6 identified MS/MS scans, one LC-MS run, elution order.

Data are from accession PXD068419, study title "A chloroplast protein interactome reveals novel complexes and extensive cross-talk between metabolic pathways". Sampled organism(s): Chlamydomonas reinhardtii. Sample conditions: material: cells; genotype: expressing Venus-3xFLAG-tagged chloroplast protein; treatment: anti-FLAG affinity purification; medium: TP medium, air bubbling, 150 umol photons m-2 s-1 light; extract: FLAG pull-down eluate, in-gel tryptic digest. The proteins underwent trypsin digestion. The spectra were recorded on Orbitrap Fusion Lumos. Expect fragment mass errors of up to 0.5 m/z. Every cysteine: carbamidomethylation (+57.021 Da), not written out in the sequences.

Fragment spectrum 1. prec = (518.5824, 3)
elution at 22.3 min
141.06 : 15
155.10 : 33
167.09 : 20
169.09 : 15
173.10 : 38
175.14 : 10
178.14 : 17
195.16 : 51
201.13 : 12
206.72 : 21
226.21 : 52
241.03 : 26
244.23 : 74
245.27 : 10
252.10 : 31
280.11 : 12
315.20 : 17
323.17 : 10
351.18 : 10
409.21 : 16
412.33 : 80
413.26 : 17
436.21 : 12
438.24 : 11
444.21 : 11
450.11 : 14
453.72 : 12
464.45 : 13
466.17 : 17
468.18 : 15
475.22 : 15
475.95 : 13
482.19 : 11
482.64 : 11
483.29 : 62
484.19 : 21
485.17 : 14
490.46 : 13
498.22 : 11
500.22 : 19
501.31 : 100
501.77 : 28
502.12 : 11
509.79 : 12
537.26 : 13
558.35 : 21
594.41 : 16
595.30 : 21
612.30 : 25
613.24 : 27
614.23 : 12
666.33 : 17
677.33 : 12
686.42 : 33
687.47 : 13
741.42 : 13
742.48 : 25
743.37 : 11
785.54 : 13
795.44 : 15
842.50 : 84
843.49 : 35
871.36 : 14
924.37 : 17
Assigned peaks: [(244.23, "y2+ +PK"), (315.20, "y3+ +A"), (412.33, "y4+ +P"), (483.29, "y5+ +A"), (612.30, "y6+ +E"), (741.42, "y7+ +E"), (500.22, "y9++ +EE"), (677.33, "y12++ +PKE"), (201.13, "b2+ +EA"), (226.21, "y2-H2O+"), (595.30, "y6-NH3+"), (280.11, "b3-H2O+"), (409.21, "b4-NH3+"), (537.26, "b5-H2O+"), (666.33, "b6-H2O+"), (173.10, "a2+"), (413.26, "y4+ M+1"), (484.19, "y5+ M+1")]
Plausible peptides:
- EAPKEEEEEAPAPK: secure

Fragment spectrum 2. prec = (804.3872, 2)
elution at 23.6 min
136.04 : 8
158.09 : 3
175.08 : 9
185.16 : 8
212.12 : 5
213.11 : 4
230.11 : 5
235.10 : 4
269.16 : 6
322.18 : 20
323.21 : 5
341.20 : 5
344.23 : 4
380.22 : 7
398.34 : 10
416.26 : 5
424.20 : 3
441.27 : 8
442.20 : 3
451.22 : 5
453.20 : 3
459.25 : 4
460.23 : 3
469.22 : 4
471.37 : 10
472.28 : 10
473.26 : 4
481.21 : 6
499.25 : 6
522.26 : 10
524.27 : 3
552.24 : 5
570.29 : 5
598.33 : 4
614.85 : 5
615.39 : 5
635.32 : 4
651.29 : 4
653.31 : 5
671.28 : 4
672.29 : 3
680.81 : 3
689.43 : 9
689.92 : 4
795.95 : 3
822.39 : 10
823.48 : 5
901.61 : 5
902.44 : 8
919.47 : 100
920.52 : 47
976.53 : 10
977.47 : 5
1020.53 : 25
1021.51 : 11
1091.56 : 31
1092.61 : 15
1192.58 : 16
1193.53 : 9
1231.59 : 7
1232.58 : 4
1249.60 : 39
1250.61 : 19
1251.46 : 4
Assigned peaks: [(175.08, "y1+ +R"), (322.18, "y2+ +F"), (451.22, "y3+ +E"), (522.26, "y4+ +A"), (651.29, "y5+ +E"), (822.39, "y7+ +GN"), (919.47, "y8+ +P"), (1020.53, "y9+ +T"), (1091.56, "y10+ +A"), (1192.58, "y11+ +T"), (1249.60, "y12+ +G"), (416.26, "b4+"), (158.09, "y1-NH3+"), (902.44, "y8-NH3+"), (1231.59, "y12-H2O+"), (341.20, "b3-H2O+"), (398.34, "b4-H2O+"), (499.25, "b5-H2O+"), (570.29, "b6-H2O+"), (671.28, "b7-H2O+"), (689.43, "b7+ or y13++"), (823.48, "y7+ M+1"), (920.52, "y8+ M+1"), (1021.51, "y9+ M+1"), (1092.61, "y10+ M+1"), (1193.53, "y11+ M+1"), (1250.61, "y12+ M+1")]
Plausible peptides:
- ETKGTATPGNEAEFR: secure

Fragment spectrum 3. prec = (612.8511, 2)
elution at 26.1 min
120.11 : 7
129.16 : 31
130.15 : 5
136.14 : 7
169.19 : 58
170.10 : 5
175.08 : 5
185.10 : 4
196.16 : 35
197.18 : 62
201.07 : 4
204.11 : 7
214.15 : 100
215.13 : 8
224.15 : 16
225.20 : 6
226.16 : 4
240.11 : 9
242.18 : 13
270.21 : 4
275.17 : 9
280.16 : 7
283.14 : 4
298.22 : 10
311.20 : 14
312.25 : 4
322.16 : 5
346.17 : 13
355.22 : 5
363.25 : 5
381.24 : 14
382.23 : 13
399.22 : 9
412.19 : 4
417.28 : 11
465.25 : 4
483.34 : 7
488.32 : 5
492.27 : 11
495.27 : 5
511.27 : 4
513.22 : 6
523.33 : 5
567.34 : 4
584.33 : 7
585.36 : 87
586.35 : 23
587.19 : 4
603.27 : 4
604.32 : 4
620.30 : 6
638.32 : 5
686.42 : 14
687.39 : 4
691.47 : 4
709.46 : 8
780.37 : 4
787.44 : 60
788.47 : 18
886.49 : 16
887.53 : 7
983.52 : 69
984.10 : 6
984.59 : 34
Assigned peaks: [(275.17, "y3+ +GAK"), (346.17, "y4+ +A"), (417.28, "y5+ +A"), (585.36, "y7+ +AP"), (983.52, "y11+"), (492.27, "y11++"), (242.18, "b2+ +QL"), (355.22, "b3+ +L"), (412.19, "b4+ +G"), (129.16, "y1-H2O+"), (201.07, "y2-NH3+"), (399.22, "y5-H2O+"), (567.34, "y7-H2O+"), (224.15, "b2-H2O+"), (523.33, "b5-H2O+"), (214.15, "a2+"), (513.22, "a5+"), (586.35, "y7+ M+1")]
Plausible peptides:
- QLLGEVAPAAGAK: secure

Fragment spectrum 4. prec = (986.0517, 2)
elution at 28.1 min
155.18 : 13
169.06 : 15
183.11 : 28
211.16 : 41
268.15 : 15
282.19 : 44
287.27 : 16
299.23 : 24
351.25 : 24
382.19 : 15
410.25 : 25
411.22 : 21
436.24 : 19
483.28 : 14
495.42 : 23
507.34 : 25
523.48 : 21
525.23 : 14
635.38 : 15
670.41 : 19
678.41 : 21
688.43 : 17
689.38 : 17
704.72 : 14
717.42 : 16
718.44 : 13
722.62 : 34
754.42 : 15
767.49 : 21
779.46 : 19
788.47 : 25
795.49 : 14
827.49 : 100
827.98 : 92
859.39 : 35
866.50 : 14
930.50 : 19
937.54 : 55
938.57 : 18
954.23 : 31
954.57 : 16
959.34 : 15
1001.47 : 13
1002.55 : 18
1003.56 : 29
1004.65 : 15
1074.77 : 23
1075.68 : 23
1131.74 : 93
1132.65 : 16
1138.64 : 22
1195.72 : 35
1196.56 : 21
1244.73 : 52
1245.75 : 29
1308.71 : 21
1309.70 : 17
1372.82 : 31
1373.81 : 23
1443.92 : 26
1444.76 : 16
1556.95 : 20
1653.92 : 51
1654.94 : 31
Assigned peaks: [(930.50, "y8+"), (1001.47, "y9+ +A"), (1138.64, "y10+ +H"), (1195.72, "y11+ +G"), (1308.71, "y12+ +L"), (754.42, "y14++ +AQ"), (859.39, "y16++ +PL"), (155.18, "b2+ +GP"), (436.24, "a5+"), (507.34, "a6+"), (635.38, "a7+"), (351.25, "y3+ or b4+"), (1196.56, "y11+ M+1"), (1309.70, "y12+ M+1")]
Plausible peptides:
- GPVPLAQLGHAVQRPVGM[Oxidation]K: probable

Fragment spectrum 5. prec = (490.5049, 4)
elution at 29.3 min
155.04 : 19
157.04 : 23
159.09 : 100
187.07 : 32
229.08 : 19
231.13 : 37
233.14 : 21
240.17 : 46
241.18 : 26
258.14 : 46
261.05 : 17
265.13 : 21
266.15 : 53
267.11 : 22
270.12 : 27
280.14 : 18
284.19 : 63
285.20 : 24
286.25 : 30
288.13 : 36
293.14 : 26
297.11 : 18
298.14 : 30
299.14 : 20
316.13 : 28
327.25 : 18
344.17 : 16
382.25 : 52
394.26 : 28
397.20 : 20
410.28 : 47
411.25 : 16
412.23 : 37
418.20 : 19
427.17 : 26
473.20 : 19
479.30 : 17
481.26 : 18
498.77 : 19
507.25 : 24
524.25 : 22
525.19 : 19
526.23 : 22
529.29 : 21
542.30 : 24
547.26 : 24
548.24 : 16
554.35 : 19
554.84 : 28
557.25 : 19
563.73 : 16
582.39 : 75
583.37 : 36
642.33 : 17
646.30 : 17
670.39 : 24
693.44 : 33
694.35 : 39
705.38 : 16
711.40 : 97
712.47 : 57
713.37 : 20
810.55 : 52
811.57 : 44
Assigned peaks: [(284.19, "y2+ +HK"), (412.23, "y3+ +K"), (582.39, "y5+ +GL"), (711.40, "y6+ +E"), (810.55, "y7+ +V"), (498.77, "y8++ +W"), (258.14, "b2+ +EK"), (542.30, "b5+ +GLN"), (705.38, "b6+ +Y"), (266.15, "y2-H2O+"), (394.26, "y3-H2O+"), (240.17, "b2-H2O+"), (298.14, "b3-NH3+"), (410.28, "b4-H2O+"), (524.25, "b5-H2O+"), (159.09, "imm W"), (583.37, "y5+ M+1"), (712.47, "y6+ M+1")]
Plausible peptides:
- EKGLNYEEWVEGLKHK: secure

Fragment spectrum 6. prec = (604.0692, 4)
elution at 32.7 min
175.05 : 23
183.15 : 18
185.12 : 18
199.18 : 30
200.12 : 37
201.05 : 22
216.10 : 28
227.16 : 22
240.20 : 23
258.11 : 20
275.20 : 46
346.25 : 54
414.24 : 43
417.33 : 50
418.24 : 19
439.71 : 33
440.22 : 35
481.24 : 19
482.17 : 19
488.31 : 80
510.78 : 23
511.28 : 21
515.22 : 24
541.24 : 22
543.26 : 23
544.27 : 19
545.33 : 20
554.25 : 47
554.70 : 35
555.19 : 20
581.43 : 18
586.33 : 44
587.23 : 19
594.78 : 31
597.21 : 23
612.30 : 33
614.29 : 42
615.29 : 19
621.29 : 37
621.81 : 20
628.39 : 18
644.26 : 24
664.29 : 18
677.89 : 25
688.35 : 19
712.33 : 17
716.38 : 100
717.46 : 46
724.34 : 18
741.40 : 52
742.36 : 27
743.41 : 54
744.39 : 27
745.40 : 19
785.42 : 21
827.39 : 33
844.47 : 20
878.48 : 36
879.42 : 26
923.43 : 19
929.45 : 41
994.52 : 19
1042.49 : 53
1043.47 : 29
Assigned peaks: [(275.20, "y3+ +GAK"), (346.25, "y4+ +A"), (417.33, "y5+ +A"), (488.31, "y6+ +A"), (716.38, "y8+ +LD"), (844.47, "y9+ +Q"), (200.12, "b2+ +AK"), (414.24, "b4+ +VD"), (543.26, "b5+ +E"), (614.29, "b6+ +A"), (743.41, "b7+ +E"), (929.45, "b9+ +AD"), (1042.49, "b10+ +I"), (621.29, "b12++ +KA"), (785.42, "b15++ +ISQ"), (183.15, "b2-NH3+"), (418.24, "y5+ M+1"), (615.29, "b6+ M+1"), (717.46, "y8+ M+1"), (744.39, "b7+ M+1"), (1043.47, "b10+ M+1")]
Plausible peptides:
- AKVDEAEADIKAISQQLDAAAGAK: secure